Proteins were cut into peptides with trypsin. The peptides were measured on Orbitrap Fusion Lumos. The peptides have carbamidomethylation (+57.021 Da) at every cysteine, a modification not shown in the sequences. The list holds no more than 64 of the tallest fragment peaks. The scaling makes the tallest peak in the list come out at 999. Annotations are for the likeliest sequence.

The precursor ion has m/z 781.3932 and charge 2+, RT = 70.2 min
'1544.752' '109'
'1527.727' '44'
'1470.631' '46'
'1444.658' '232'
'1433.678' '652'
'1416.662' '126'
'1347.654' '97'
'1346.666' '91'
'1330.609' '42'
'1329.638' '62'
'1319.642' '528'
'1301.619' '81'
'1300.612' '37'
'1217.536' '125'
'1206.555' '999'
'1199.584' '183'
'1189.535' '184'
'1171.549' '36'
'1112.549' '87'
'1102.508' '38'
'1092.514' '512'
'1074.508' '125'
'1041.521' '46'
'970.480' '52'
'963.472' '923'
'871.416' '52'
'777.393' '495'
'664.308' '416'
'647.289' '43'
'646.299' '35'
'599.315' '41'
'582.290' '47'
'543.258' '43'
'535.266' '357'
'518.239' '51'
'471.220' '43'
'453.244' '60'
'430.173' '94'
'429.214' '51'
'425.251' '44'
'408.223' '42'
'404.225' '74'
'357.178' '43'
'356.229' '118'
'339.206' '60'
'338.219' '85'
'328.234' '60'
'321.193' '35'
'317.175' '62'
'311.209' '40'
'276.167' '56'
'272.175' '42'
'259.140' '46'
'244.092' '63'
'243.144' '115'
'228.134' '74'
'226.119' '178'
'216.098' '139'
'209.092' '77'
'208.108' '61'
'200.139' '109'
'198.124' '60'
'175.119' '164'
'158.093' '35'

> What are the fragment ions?
y1 = 175.119; y2 = 276.167; y3 = 404.225; y4 = 535.266; y5 = 664.308; y6 = 777.393; y7 = 963.472; y8 = 1092.514; y9 = 1206.555; y10 = 1319.642; y11 = 1433.678; b2 = 243.144; b3 = 356.229; b5 = 599.315; y1-NH3 = 158.093; y2-NH3 = 259.140; y4-NH3 = 518.239; y5-H2O = 646.299; y8-H2O = 1074.508; y9-NH3 = 1189.535; y11-NH3 = 1416.662; b2-NH3 = 226.119; b3-H2O = 338.219; b3-NH3 = 339.206; b4-NH3 = 453.244; b5-NH3 = 582.290; a3 = 328.234; int(NI-CO) = 200.139; int(NE-CO) = 216.098; int(NI) = 228.134; int(NE) = 244.092; int(INE) = 357.178; int(EWI) = 429.214; int(NEW) = 430.173; int(NINE) = 471.220; int(INEW) = 543.258

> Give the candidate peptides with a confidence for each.
KNINEWIQ(deam)MQTR - confident, 99%

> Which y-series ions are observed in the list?
y1, y2, y3, y4, y5, y6, y7, y8, y9, y10 and y11.